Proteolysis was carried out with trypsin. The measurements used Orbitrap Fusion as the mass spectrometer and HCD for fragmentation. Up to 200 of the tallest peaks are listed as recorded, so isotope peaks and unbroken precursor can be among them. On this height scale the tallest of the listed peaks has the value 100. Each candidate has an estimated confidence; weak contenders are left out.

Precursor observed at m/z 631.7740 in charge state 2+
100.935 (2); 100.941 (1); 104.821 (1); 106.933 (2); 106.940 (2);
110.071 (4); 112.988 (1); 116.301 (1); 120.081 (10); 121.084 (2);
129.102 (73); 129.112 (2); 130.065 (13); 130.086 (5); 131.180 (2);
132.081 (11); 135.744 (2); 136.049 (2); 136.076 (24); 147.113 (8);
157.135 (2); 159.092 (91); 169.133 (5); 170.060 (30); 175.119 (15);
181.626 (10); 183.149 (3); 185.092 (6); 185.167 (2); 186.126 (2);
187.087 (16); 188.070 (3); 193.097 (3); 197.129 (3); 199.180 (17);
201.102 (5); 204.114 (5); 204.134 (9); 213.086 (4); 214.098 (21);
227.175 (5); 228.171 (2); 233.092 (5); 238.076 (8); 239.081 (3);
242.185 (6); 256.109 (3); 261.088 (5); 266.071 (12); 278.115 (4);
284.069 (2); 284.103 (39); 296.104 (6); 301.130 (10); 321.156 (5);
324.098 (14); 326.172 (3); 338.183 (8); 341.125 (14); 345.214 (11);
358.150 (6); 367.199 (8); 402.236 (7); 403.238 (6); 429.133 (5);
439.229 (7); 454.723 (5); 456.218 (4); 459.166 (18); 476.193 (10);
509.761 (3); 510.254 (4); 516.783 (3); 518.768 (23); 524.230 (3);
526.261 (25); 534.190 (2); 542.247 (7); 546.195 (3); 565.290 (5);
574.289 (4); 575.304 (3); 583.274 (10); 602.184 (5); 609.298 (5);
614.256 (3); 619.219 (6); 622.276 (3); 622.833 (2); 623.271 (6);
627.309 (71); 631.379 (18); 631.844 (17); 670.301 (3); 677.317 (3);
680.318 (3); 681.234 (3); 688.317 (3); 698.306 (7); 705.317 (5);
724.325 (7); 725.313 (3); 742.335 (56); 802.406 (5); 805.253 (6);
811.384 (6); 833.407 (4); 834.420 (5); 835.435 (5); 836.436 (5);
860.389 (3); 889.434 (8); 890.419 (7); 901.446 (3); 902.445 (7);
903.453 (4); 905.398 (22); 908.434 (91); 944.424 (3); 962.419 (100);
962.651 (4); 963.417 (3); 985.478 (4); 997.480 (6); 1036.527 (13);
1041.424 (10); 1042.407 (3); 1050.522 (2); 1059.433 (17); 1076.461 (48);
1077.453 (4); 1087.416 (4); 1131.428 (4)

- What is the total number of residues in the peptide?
  Its length is 10 residues.

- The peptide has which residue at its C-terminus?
  Arginine, symbol R.

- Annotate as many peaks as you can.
  175.119 -> y1 +R; 338.183 -> y2 +Y; 439.229 -> y3 +T; 526.261 -> y4 +S; 627.309 -> y5 +T; 742.335 -> y6 +D; 905.398 -> y7 +Y; 962.419 -> y8 +G; 1076.461 -> y9 +N; 301.130 -> b2 +WN; 358.150 -> b3 +G; 321.156 -> y2-NH3; 609.298 -> y5-H2O; 724.325 -> y6-H2O; 725.313 -> y6-NH3; 1059.433 -> y9-NH3; 284.103 -> b2-NH3; 341.125 -> b3-NH3; 619.219 -> b5-NH3; 129.112 -> R immonium; 136.076 -> Y immonium; 159.092 -> W immonium; 963.417 -> y8 M+1

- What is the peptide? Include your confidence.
  WNGYDTSTYR
ID confidence: 99%